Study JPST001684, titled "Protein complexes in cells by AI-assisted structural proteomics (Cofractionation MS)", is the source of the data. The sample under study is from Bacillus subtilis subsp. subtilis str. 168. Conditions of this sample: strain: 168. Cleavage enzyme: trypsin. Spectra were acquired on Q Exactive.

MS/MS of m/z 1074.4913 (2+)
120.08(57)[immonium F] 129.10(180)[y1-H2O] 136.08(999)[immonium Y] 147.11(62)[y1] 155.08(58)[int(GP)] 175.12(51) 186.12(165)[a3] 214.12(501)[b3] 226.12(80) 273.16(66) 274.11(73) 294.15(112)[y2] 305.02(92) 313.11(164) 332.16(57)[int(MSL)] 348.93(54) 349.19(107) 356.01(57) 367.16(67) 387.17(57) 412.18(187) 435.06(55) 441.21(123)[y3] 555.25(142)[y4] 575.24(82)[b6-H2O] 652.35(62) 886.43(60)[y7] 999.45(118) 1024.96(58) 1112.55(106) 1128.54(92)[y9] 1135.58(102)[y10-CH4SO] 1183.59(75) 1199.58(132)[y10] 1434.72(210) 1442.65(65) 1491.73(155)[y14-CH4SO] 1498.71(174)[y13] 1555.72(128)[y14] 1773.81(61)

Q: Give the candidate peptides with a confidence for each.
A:
* GGVYSEGPMAALEMSLNFM[Oxidation]K (prob. 0.98)

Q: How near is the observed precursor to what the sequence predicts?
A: Error in ppm: -2.6 (calculated m/z 1074.4941).

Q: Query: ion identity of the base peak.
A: The m/z 136.08 peak is immonium Y, meaning the immonium ion of tyrosine.

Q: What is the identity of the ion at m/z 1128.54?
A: The annotation at m/z 1128.54 is y9, which stands for the last 9 residues (LEMSLNFMK), charge 1+.